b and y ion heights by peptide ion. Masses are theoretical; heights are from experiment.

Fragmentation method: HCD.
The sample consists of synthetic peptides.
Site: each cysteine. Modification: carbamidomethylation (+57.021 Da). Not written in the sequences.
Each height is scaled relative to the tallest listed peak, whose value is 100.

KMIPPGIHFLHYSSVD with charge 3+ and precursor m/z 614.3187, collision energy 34
134.045 [92] [y1],
233.113 [54] [y2],
260.143 [38] [b2],
373.227 [100] [b3],
407.177 [8] [y4],
437.752 [21] [b8^2],
470.280 [8] [b4],
511.286 [17] [b9^2],
567.828 [17] [b10^2],
624.354 [21] [b6],
636.358 [67] [b11^2],
686.338 [12] [y12^2],
707.299 [12] [y6],
717.889 [8] [b12^2],
734.865 [75] [y13^2],
761.405 [4] [b13^2],
804.921 [8] [b14^2],
820.384 [4] [y7],
874.497 [4] [b8],
967.452 [4] [y8],
1104.511 [8] [y9],
1134.649 [12] [b10]

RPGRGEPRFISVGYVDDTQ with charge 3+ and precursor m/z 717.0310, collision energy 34
147.076 [100] [y1],
234.146 [5] [b4^2],
248.124 [43] [y2],
254.161 [11] [b2],
311.183 [4] [b3],
327.178 [34] [b6^2],
363.151 [2] [y3],
453.754 [6] [b8^2],
467.284 [3] [b4],
478.178 [2] [y4],
524.305 [3] [b5],
527.289 [3] [b9^2],
583.831 [3] [b10^2],
627.347 [3] [b11^2],
653.348 [13] [b6],
676.881 [5] [b12^2],
705.392 [34] [b13^2],
786.923 [34] [b14^2],
836.458 [11] [b15^2],
893.971 [29] [b16^2],
948.466 [1] [y17^2],
951.484 [12] [b17^2],
996.992 [2] [y18^2],
1496.738 [4] [y13]

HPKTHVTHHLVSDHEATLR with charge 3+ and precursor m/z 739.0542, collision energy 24
235.119 [60] [b2],
538.281 [20] [b9^2],
594.823 [40] [b10^2],
639.333 [40] [y11^2],
644.357 [20] [b11^2],
726.389 [20] [y6],
745.387 [20] [b13^2],
926.974 [20] [y16^2],
928.448 [20] [y8],
991.022 [100] [y17^2],
1027.517 [20] [y9],
1039.548 [40] [y18^2]

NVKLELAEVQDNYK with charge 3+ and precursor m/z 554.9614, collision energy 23
147.113 [6] [y1],
214.119 [12] [b2],
292.674 [1] [b5^2],
310.176 [5] [y2],
334.156 [15] [y5^2],
342.214 [2] [b3],
349.216 [13] [b6^2],
383.690 [37] [y6^2],
384.734 [25] [b7^2],
424.219 [7] [y3],
448.211 [10] [y7^2],
449.256 [45] [b8^2],
455.298 [2] [b4],
483.730 [12] [y8^2],
498.790 [13] [b9^2],
539.246 [42] [y4],
562.819 [2] [b10^2],
584.340 [22] [b5],
667.305 [100] [y5],
697.424 [42] [b6],
725.383 [17] [y12^2],
758.886 [3] [b13^2],
766.373 [57] [y6],
768.461 [33] [b7],
774.917 [2] [y13^2],
895.416 [36] [y7],
897.504 [65] [b8],
966.453 [8] [y8],
996.572 [6] [b9]

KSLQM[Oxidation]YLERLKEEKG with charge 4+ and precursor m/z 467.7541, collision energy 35
204.134 [45] [y2],
216.134 [7] [b2],
229.142 [14] [b4^2],
302.660 [14] [b5^2],
329.218 [27] [b3],
330.186 [9] [y8^3],
333.177 [20] [y3],
367.880 [7] [y9^3],
422.235 [11] [y10^3],
430.253 [11] [y7^2],
457.277 [45] [b4],
462.219 [9] [y4],
471.247 [5] [y11^3],
494.775 [80] [y8^2],
551.317 [100] [y9^2],
580.638 [2] [y14^3],
590.314 [5] [y5],
604.312 [14] [b5],
632.848 [54] [y10^2],
703.398 [4] [y6],
706.366 [11] [y11^2],
767.376 [5] [b6],
770.395 [5] [y12^2],
988.542 [2] [y8]

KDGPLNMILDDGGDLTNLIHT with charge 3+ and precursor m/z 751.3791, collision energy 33
120.066 [6] [y1],
244.129 [6] [b2],
257.124 [100] [y2],
299.171 [2] [y5^2],
301.151 [4] [b3],
313.169 [5] [b6^2],
349.695 [1] [y6^2],
370.208 [27] [y3],
378.689 [14] [b7^2],
398.203 [2] [b4],
406.237 [3] [y7^2],
435.231 [4] [b8^2],
483.293 [17] [y4],
511.287 [16] [b5],
549.287 [2] [b10^2],
597.336 [35] [y5],
625.330 [44] [b6],
635.311 [3] [b12^2],
635.799 [2] [y12^2],
698.383 [66] [y6],
721.335 [10] [b14^2],
756.371 [74] [b7],
811.467 [24] [y7],
828.401 [2] [b16^2],
869.455 [59] [b8],
926.494 [11] [y8],
982.539 [16] [b9],
983.516 [20] [y9],
1040.537 [15] [y10],
1097.566 [10] [b10],
1155.564 [9] [y11],
1212.593 [4] [b11],
1270.591 [12] [y12],
1383.675 [5] [y13],
1441.663 [5] [b14]

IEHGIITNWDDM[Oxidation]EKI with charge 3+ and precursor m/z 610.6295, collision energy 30
132.102 [51] [y1],
243.134 [25] [b2],
260.197 [27] [y2],
380.193 [17] [b3],
437.214 [39] [b4],
536.275 [21] [y4],
550.298 [83] [b5],
651.302 [59] [y5],
663.382 [73] [b6],
764.430 [14] [b7],
766.329 [100] [y6],
878.473 [52] [b8],
952.408 [48] [y7],
1066.451 [18] [y8]

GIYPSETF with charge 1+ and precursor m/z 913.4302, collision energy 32
166.086 [17] [y1],
171.113 [6] [b2],
267.134 [22] [y2],
334.176 [9] [b3],
396.177 [7] [y3],
483.209 [5] [y4],
580.261 [100] [y5],
743.325 [29] [y6]

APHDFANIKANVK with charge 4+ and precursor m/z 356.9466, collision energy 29
147.113 [100] [y1],
169.097 [6] [b2],
211.095 [6] [b4^2],
246.181 [15] [y2],
280.182 [9] [y5^2],
306.156 [12] [b3],
336.724 [9] [y6^2],
360.224 [9] [y3],
393.745 [12] [y7^2],
419.563 [94] [y11^3],
421.183 [9] [b4],
429.264 [24] [y8^2],
431.261 [68] [y4],
451.914 [85] [y12^3],
497.759 [3] [b9^2],
502.798 [21] [y9^2],
559.356 [59] [y5],
560.311 [38] [y10^2],
568.251 [24] [b5],
628.841 [59] [y11^2],
672.440 [12] [y6],
786.483 [12] [y7],
857.520 [9] [y8],
1004.589 [6] [y9]

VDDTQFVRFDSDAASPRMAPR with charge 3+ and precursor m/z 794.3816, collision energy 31
175.119 [7] [y1],
215.103 [4] [b2],
272.172 [4] [y2],
330.130 [4] [b3],
343.209 [2] [y3],
364.205 [4] [y6^2],
407.721 [2] [y7^2],
431.177 [3] [b4],
443.240 [1] [y8^2],
474.249 [2] [y4],
478.758 [100] [y9^2],
559.236 [1] [b5],
579.788 [29] [y11^2],
637.301 [2] [y12^2],
710.836 [5] [y13^2],
713.318 [1] [b12^2],
727.403 [1] [y6],
954.448 [1] [b17^2],
961.474 [1] [b8],
1055.487 [3] [b19^2],
1104.013 [3] [b20^2],
1141.535 [1] [y20^2],
1223.569 [9] [b10],
1425.628 [16] [b12]

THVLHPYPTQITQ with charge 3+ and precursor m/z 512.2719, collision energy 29
147.076 [86] [y1],
239.114 [20] [b2],
248.124 [50] [y2],
338.182 [13] [b3],
343.193 [4] [b6^2],
361.208 [1] [y3],
424.724 [16] [b7^2],
451.266 [7] [b4],
473.251 [3] [b8^2],
523.775 [19] [b9^2],
587.804 [100] [b10^2],
588.325 [24] [b5],
590.314 [6] [y5],
644.346 [22] [b11^2],
685.378 [2] [b6],
694.870 [8] [b12^2],
848.441 [29] [b7],
1046.542 [8] [b9],
1174.600 [29] [b10]

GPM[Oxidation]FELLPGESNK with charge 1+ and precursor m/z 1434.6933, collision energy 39
147.113 [7] [y1],
155.081 [23] [b2],
261.156 [15] [y2],
302.117 [25] [b3],
348.188 [28] [y3],
449.185 [10] [b4],
477.230 [7] [y4],
534.252 [18] [y5],
578.228 [11] [b5],
631.305 [100] [y6],
691.312 [5] [b6],
744.389 [10] [y7]

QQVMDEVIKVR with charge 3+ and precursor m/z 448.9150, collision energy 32
175.119 [20] [y1],
201.645 [3] [y3^2],
257.124 [4] [b2],
258.187 [10] [y4^2],
274.187 [22] [y2],
307.721 [9] [y5^2],
372.242 [18] [y6^2],
402.282 [74] [y3],
429.756 [35] [y7^2],
495.276 [56] [y8^2],
515.366 [100] [y4],
544.810 [16] [y9^2],
614.435 [34] [y5],
743.477 [22] [y6],
858.504 [45] [y7],
989.545 [11] [y8]